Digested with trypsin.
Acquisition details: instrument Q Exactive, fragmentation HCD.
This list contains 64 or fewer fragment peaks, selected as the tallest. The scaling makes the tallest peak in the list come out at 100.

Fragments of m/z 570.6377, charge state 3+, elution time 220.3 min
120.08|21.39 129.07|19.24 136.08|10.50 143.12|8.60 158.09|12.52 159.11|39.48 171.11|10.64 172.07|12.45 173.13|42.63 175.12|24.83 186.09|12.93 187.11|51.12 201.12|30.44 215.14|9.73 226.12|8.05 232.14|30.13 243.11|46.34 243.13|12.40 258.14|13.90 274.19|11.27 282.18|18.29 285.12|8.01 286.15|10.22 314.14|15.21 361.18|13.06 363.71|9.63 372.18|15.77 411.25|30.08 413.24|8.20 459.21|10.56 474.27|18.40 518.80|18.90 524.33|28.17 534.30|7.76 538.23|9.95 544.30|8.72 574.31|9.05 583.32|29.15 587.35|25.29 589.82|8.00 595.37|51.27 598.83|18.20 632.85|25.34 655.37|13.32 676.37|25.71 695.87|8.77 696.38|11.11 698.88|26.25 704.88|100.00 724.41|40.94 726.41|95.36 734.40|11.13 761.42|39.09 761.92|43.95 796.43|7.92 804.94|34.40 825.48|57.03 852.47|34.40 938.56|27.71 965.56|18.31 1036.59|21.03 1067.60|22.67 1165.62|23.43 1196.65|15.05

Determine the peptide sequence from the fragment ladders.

The 3+ precursor at m/z 570.6377 corresponds to a neutral mass of 1708.891 Da.

y-ion series, C-terminus onward, starting at 19.018 (water plus a proton):
y1 175.12: +156.10 = R
y2 274.19: +99.07 = V
y3 411.25: +137.06 = H
y4 524.33: +113.08 = L/I
y5 595.37: +71.04 = A
y6 726.41: +131.04 = M
y7 825.48: +99.07 = V
y8 938.56: +113.08 = L/I
y9 1067.60: +129.04 = E
y10 1196.65: +129.05 = E
Interval from the last y ion to the full peptide (MH+): 513.25 = residues not identified by this step

Reading the b ions from the N-terminus, with a proton (1.007) as the start:
b(n) 129.07: +128.06 = tentatively Q, or A + G, order unknown
b(n) 243.11: +114.04 = N
b(n) 314.14: +71.03 = A

From b 314.14, y 1196.65 and the neutral mass: 200.12 = tentatively L/I + S, or T + V, order unknown

Partial sequence: {128.06}NA{200.12}EELVMALHVR. I and L are not distinguished.

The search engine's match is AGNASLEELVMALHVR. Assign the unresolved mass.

The gap of 128.06 is AG, calculated 128.059.
The gap of 200.12 is SL, calculated 200.116.
Total: 1708.893 Da calculated, 1708.891 Da from the precursor.

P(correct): 99%
Explained peaks: 129.07 -> b2 | 158.09 -> y1-NH3 | 175.12 -> y1 | 243.11 -> b3 | 274.19 -> y2 | 286.15 -> a4 | 314.14 -> b4 | 363.71 -> y6++ | 372.18 -> internal LEE | 411.25 -> y3 | 413.24 -> y7++ | 459.21 -> internal SLEE | 524.33 -> y4 | 534.30 -> y9++ | 589.82 -> y10-H2O++ | 595.37 -> y5 | 598.83 -> y10++ | 655.37 -> y11++ | 698.88 -> y12++ | 726.41 -> y6 | 734.40 -> y13++ | 825.48 -> y7 | 938.56 -> y8 | 1067.60 -> y9 | 1196.65 -> y10
Likely also present: VSLGSVEALQHLLEGR/3 at m/z 569.99, with 187.11 -> b2 | 232.14 -> y2 | 361.18 -> y3 | 474.27 -> y4 | 587.35 -> y5 | 724.41 -> y6 | 852.47 -> y7 | 965.56 -> y8 | 1036.59 -> y9 | 1165.62 -> y10